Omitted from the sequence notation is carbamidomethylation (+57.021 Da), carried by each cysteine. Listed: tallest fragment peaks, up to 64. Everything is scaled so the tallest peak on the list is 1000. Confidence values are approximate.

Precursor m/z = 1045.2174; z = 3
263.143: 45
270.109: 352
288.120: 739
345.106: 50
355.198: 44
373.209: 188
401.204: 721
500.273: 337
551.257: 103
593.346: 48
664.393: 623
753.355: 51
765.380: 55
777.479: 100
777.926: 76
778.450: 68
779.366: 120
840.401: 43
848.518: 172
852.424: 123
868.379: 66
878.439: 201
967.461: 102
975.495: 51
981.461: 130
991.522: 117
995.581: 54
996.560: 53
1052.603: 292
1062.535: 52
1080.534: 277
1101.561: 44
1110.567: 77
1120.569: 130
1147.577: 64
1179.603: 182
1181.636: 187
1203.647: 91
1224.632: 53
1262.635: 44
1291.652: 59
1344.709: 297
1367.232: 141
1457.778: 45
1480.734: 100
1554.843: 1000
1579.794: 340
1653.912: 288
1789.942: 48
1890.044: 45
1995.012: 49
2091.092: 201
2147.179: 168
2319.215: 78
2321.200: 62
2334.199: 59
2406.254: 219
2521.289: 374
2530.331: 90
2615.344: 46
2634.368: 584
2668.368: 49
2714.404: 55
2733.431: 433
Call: (fo)-TTGIVLDSGDGVTHVVPIYEGFALPHAIAR
Reliability: 50%
Other possibilities: T(fo)TGIVLDSGDGVTHVVPIYEGFALPHAIAR - 20%; TT(fo)GIVLDSGDGVTHVVPIYEGFALPHAIAR - 20%
Same sequence; the site is what is uncertain.
Observed mass: 3132.630 Da
Fragment ions for the first candidate:
b3-H2O: 270.109
b3: 288.120
a4: 373.209
b4: 401.204
b5: 500.273
y6: 664.393
y7: 777.479
y14++: 777.926
y8: 848.518
y9: 995.581
y10: 1052.603
y11: 1181.636
y23++: 1203.647
y12: 1344.709
y26++: 1367.232
y13: 1457.778
b15: 1480.734
y14: 1554.843
b16: 1579.794
y15: 1653.912
b18: 1789.942
y17: 1890.044
y20: 2147.179
y22: 2319.215
y23: 2406.254
y24: 2521.289
y25: 2634.368
y26: 2733.431

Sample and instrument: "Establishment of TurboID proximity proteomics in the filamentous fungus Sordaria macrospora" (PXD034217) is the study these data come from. The sample originates from Sordaria macrospora. The peptides result from digestion with trypsin. The spectra were recorded on Q Exactive HF. Charge deconvolution was applied to those fragments whose charge was readable.